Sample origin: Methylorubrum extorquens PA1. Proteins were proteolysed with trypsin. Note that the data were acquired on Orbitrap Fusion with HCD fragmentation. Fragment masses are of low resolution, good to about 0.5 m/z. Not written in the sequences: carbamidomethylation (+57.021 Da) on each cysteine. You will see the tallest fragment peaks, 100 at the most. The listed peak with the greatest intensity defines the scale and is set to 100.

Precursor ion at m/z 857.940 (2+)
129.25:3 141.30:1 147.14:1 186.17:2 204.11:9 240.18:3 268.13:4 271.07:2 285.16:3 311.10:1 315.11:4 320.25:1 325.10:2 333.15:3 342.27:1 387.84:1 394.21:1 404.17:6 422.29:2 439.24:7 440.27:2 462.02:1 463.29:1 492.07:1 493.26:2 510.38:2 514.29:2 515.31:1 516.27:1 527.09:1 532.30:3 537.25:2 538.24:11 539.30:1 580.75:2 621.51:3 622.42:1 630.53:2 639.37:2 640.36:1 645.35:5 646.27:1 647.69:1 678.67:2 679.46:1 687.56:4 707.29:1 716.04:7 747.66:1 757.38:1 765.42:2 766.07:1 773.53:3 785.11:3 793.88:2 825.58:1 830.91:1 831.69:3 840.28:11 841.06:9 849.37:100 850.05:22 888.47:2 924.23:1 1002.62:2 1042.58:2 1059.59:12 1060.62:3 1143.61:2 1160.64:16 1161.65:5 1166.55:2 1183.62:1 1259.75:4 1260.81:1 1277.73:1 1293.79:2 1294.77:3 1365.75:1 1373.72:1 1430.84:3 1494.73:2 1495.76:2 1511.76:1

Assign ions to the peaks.
y2 +GK 204.11
y3 +E 333.15
y4 +A 404.17
y5 +Q 532.30
y6 +L 645.35
y7 +K 773.53
y9 +ND 1002.62
y10 +G 1059.59
y11 +T 1160.64
y12 +V 1259.75
y13²⁺ +N 687.56
y14 +G 1430.84
y14²⁺ 716.04
y15²⁺ +V 765.42
y16²⁺ +G 793.88
b3 +QGV 285.16
y1-H2O 129.25
y3-H2O 315.11
y5-H2O 514.29
y12-H2O²⁺ 621.51
b3-NH3 268.13
b5-NH3 439.24
b6-H2O 537.25
b6-NH3 538.24
b7-NH3 639.37
b13-NH3 1294.77
prec-H2O²⁺ 849.37
b5-NH3 M+1 440.27
b6-NH3 M+1 539.30
y6 M+1 646.27
y10 M+1 1060.62
y11 M+1 1161.65
y12 M+1 1260.81

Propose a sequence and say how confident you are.
QGVGNVTGNDKLQAEGK (near certain, 99%)

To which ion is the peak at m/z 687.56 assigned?
That's y13²⁺ at m/z 687.56, in other words the last 13 residues (NVTGNDKLQAEGK), charge 2+.

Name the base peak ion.
It is prec-H2O²⁺ at m/z 849.37: the whole peptide after loss of water.

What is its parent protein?
CsbD family protein (BK022_12065, A0A1S1P5K7), residues 21 to 37.

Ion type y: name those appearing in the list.
y2, y3, y4, y5, y6, y7, y9, y10, y11, y12, y13, y14, y15 and y16.